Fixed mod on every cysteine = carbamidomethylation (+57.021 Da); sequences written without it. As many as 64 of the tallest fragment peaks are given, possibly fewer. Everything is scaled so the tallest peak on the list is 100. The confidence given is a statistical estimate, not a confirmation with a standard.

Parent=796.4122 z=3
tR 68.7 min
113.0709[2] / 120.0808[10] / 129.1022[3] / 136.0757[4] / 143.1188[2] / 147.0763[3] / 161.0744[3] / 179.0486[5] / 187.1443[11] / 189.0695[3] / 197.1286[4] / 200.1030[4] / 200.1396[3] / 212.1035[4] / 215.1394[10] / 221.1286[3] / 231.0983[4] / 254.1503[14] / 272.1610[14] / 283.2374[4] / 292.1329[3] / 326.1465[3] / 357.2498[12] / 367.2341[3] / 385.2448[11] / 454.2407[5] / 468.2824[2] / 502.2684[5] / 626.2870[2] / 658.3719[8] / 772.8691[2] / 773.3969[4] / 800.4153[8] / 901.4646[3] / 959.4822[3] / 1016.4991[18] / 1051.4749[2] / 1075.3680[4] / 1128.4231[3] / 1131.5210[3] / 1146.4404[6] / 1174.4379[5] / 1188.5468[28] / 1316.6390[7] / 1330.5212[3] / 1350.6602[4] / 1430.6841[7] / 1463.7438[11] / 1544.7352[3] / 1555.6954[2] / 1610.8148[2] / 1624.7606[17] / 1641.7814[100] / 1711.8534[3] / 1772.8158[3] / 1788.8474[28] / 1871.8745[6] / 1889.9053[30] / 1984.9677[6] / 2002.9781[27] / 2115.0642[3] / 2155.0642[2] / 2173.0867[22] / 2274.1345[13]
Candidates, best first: {"ITGLITFPNNKGDGWDRPILC": "very strong"}
Modifications: only the fixed ones; Formula: C107H167N29O31S; Theoretical neutral mass: 2386.2104 Da; Precursor mass error: +1.8 ppm; Backbone bonds with an ion: 19 of 20; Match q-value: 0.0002; Neutral mass: 2386.215 Da; Cleavage: one end was not made by the enzyme
Peak identities: Imm-F at 120.0808; y1 at 179.0486; a2 at 187.1443; b2-H2O at 197.1286; int(PN) at 212.1035; b2 at 215.1394; b3-H2O at 254.1503; b3 at 272.1610; y2 at 292.1329; int(PNN) at 326.1465; a4 at 357.2498; b4-H2O at 367.2341; b4 at 385.2448; int(PNNK) at 454.2407; y4 at 502.2684; int(PNNKGD) at 626.2870; y5 at 658.3719; y13(2+) at 772.8691; y6 at 773.3969; y7 at 959.4822; y8 at 1016.4991; y9 at 1131.5210; y10 at 1188.5468; y11 at 1316.6390; y12 at 1430.6841; y13 at 1544.7352; y14-NH3 at 1624.7606; y14 at 1641.7814; b16-H2O at 1711.8534; y15 at 1788.8474; y16-H2O at 1871.8745; y16 at 1889.9053; y17-H2O at 1984.9677; y17 at 2002.9781; y19-H2O at 2155.0642; y19 at 2173.0867; y20 at 2274.1345

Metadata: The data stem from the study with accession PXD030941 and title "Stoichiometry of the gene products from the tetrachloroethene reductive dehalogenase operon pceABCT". Cell-free extracts and soluble and membrane fractions from cultures grown on H2 with tetrachloroethene were analysed by discovery shotgun proteomics. These runs guided peptide selection for a targeted, heavy-peptide quantification. The digest was prepared with trypsin. Instrument = Orbitrap Exploris 480.